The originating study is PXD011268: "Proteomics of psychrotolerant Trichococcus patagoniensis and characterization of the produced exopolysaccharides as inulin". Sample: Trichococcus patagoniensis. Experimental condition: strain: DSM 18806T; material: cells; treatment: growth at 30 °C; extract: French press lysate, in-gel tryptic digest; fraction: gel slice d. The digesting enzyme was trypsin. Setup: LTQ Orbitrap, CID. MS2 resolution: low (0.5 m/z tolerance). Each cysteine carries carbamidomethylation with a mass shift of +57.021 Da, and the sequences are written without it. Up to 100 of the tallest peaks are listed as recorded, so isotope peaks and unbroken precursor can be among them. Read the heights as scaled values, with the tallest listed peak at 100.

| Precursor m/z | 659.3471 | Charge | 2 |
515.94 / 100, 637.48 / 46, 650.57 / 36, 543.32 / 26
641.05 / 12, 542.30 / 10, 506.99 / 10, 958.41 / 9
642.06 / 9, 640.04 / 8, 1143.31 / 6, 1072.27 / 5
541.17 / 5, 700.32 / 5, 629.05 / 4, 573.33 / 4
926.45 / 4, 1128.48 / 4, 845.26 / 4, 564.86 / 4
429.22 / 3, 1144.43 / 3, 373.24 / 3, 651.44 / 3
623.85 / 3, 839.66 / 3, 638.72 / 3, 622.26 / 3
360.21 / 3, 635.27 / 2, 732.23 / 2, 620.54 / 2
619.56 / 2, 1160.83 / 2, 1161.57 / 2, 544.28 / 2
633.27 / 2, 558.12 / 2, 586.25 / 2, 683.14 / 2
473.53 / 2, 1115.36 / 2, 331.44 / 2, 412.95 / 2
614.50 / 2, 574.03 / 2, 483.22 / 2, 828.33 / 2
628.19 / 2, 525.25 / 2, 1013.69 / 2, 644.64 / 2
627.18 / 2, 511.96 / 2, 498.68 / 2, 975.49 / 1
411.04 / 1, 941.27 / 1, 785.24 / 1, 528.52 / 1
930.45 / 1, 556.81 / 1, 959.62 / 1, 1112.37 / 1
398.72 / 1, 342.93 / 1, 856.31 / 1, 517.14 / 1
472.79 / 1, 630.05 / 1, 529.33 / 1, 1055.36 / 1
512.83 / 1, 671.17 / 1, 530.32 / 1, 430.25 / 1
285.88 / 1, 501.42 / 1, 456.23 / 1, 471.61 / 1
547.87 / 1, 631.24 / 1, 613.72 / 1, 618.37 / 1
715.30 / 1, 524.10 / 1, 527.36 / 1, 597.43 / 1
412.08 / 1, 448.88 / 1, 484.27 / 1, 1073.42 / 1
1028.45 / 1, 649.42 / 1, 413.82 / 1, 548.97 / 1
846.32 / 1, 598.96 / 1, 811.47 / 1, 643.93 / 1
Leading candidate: TADSSRNLLNAR
Estimated confidence: 99%
Elemental formula: C52H92N20O20 | Calculated monoisotopic mass: 1316.6797 Da | Explained intensity: 43% | Cleavages seen: 8 of 11 | Neutral mass: 1316.680 Da | Order not shown by the fragments: T1-A2, S4-R6
Fragment ions: 360.21 y3, 586.25 y5, 700.32 y6, 515.94 y9^2, 573.33 y10^2, 732.23 b7, 845.26 b8, 958.41 b9, 1072.27 b10, 1143.31 b11, 926.45 y8-NH3, 1128.48 y10-NH3, 650.57 p-H2O^2, 846.32 b8 13C, 1073.42 b10 13C, 1144.43 b11 13C